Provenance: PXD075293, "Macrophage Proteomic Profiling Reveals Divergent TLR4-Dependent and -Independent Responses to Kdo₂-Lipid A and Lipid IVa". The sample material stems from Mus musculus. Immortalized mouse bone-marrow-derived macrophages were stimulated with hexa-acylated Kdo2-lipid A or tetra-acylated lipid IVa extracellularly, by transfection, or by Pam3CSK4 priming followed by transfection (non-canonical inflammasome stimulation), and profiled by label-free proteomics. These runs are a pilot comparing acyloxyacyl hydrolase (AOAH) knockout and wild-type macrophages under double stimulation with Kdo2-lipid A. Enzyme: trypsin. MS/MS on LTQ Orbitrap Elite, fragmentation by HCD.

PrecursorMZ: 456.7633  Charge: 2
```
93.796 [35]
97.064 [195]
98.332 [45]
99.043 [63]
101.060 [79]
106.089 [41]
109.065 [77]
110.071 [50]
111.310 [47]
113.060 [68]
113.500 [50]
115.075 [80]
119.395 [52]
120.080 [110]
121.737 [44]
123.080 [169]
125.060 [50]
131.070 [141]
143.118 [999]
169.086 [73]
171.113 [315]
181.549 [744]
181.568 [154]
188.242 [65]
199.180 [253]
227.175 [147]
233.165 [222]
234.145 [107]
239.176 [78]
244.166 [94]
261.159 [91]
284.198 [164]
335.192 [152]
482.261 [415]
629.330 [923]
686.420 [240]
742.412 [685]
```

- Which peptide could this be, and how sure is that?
  GLLFFTSK [near certain]

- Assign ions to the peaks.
  y2 (234.145), y3 (335.192), y4 (482.261), y5 (629.330), y6 (742.412), b2 (171.113), b3 (284.198), a2 (143.118), int(LL-CO) (199.180), int(LL) (227.175), int(LF-CO) (233.165), int(LF) (261.159), immonium F (120.080)